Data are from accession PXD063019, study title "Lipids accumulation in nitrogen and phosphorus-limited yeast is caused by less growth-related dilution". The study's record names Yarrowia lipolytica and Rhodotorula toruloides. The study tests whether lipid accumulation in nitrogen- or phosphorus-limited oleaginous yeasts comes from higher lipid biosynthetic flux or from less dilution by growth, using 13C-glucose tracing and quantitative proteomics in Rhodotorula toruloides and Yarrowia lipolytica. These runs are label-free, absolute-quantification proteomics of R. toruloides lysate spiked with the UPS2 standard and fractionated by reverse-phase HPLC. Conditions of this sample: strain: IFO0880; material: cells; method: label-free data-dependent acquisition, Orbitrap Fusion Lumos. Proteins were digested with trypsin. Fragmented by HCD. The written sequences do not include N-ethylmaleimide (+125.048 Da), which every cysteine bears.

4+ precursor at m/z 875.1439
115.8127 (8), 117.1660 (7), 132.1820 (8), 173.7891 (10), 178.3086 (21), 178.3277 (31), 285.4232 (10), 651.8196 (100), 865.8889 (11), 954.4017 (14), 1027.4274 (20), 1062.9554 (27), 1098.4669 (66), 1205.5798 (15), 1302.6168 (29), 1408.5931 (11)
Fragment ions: 1205.5798 y12, 1302.6168 y13 +P, 651.8196 y13++, 1027.4274 b21++, 1062.9554 b22++ +A, 1098.4669 b23++ +A, 954.4017 b19-H2O++
Candidate: GGPYSTWTDHGHADPATSSAGAAPPSSASTAEAAWK, probability 0.60